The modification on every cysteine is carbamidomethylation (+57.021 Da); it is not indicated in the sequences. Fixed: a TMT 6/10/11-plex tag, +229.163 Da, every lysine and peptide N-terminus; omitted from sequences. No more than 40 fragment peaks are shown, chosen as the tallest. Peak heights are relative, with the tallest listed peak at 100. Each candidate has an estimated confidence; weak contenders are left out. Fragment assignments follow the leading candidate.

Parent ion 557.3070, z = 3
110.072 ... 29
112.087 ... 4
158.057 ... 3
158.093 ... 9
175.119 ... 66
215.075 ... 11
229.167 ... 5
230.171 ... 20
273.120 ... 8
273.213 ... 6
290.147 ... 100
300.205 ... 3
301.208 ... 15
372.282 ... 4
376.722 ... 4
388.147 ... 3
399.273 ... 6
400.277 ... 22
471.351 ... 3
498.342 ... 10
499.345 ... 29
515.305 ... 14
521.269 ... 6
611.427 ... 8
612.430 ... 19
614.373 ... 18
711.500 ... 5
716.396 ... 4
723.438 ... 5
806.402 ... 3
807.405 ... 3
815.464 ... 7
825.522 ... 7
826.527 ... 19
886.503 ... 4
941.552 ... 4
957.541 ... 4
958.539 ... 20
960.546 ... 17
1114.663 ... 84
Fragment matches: y(1) +R 175.12 | y(5) 521.27 | y(8) +VAD 806.40 | b(3) +GVE 515.31 | b(4) +V 614.37 | y(1)-NH3 158.09 | immonium H 110.07 | immonium R-NH3 112.09 | tag ion 230.17
Peptide call: GVEVHIVADATSSR, 90%
Elemental formula: C68[13C]4H121N20[15N]O24
Calculated monoisotopic mass: 1668.8998 Da
Error: -0.4 ppm
Backbone bonds with an ion: 5 of 13
Protein: Isochorismatase domain-containing protein 1 (ISOC1, Q96CN7)
Residues: 227-240
Taxon: Homo sapiens
Residues whose order the peaks leave open: G1-E3, H5-I6, V7-D9, A10-S13

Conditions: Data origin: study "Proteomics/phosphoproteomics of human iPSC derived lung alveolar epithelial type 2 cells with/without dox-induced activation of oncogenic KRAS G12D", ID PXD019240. Species: Homo sapiens. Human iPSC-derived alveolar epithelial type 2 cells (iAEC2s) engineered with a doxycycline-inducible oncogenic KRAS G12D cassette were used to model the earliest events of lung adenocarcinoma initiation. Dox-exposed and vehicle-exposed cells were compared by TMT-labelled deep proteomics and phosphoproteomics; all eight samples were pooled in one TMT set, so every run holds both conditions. The enzyme used for digestion was trypsin. Instrument used: Q Exactive HF-X. These are deconvoluted peaks, so an ion of higher charge, the precursor included, can appear at its 1+ m/z.